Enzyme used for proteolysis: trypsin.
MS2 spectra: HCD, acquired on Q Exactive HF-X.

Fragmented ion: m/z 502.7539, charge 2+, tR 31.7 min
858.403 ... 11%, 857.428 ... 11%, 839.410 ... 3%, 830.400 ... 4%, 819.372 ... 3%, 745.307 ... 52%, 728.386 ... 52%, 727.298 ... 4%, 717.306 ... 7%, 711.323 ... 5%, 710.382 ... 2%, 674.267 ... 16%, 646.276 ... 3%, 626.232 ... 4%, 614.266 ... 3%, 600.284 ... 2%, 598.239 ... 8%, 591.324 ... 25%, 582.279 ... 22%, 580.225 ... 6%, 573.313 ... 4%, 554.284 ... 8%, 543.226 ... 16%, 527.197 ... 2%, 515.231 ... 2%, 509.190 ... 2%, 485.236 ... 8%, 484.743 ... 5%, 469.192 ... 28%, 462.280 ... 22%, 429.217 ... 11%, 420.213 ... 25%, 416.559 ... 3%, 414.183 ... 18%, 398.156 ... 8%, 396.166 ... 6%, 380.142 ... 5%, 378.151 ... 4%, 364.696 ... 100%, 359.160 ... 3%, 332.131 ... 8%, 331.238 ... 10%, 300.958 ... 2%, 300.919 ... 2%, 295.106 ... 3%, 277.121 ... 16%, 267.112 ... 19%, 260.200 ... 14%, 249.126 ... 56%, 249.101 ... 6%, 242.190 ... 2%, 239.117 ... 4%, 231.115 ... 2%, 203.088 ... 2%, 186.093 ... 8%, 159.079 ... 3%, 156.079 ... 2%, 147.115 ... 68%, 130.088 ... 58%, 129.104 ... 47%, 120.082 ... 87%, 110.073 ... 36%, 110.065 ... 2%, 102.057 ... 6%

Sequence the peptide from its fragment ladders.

The neutral mass of the precursor (m/z 502.7539, 2+) is 1003.493 Da.

y ladder, read from the C-terminal end, beginning with water plus a proton (19.018):
y1 147.115: +128.097 = K
y2 260.200: +113.085 = L/I
y3 331.238: +71.038 = A
y4 462.280: +131.042 = M
y5 591.324: +129.044 = E
y6 728.386: +137.062 = H
y7 857.428: +129.042 = E
Spacing between the final y ion and MH+: 147.07 = F

With a proton (1.007) as the starting point, the b ladder from the N-terminus reads:
b2 277.121: +276.114 = a gap, perhaps E + F
b3 414.183: +137.062 = H
b4 543.226: +129.043 = E
b5 674.267: +131.041 = M
b6 745.307: +71.040 = A
Delta (MH+ - H2O - last b): 241.18 = a gap, perhaps K + L/I

The matched peptide reads FEHEMAIK and has a calculated mass of 1003.480 Da. Note that the steps do not separate L from I.

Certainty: 99%
Ion assignments: y1 = 147.115; y2 = 260.200; y3 = 331.238; y4 = 462.280; y5 = 591.324; y6 = 728.386; y6++ = 364.696; y7 = 857.428; y7++ = 429.217; b2 = 277.121; b3 = 414.183; b4 = 543.226; b5 = 674.267; b6 = 745.307; y1-H2O = 129.104; y1-NH3 = 130.088; y2-H2O = 242.190; y5-H2O = 573.313; y7-H2O = 839.410; y7-H2O++ = 420.213; b6-H2O = 727.298; a2 = 249.126; a4 = 515.231; a5 = 646.276; a6 = 717.306; int(MA) = 203.088; int(EH-CO) = 239.117; int(EH-H2O) = 249.101; int(EH) = 267.112; int(EMA) = 332.131; int(HEM-H2O) = 380.142; int(HEM) = 398.156; int(HEMA) = 469.192; int(EHEM) = 527.197; imm(E) = 102.057; imm(H) = 110.073; imm(F) = 120.082